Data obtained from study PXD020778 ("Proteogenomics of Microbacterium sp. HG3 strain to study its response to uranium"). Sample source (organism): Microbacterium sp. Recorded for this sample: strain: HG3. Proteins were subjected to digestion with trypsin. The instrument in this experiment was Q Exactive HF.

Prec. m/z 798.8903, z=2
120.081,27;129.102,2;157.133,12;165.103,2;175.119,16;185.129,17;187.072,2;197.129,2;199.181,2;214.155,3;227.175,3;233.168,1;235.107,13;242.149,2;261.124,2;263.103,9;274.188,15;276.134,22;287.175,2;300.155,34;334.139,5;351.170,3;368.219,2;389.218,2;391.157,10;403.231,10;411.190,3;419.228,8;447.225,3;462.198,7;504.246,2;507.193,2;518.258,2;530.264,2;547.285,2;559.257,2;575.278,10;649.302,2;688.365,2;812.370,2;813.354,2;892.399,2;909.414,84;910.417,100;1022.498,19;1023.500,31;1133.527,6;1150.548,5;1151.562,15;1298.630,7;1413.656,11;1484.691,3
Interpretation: IADFQLPYMDEVR (0.99)
Calculated mass: 1595.7654 Da
Error: +0.4 ppm
Matched intensity: 63%
Measured neutral mass: 1595.766 Da
Order not fixed by the main ion series: I1-A2
Peaks accounted for: 120.081 is imm(F); 157.133 is a_2; 175.119 is y_1; 185.129 is b_2; 187.072 is AD internal; 214.155 is QL-CO internal; 235.107 is DF-CO internal; 242.149 is QL internal; 261.124 is PY internal; 263.103 is DF internal; 274.188 is y_2; 276.134 is FQ internal; 300.155 is b_3; 334.139 is ADF internal; 389.218 is FQL internal; 403.231 is y_3; 419.228 is a_4; 447.225 is b_4; 462.198 is ADFQ internal; 504.246 is DFQL internal; 507.193 is PYMD internal; 518.258 is y_4; 547.285 is a_5; 575.278 is b_5; 649.302 is y_5; 688.365 is b_6; 812.370 is y_6; 892.399 is y_7-NH3; 909.414 is y_7; 1022.498 is y_8; 1133.527 is y_9-NH3; 1150.548 is y_9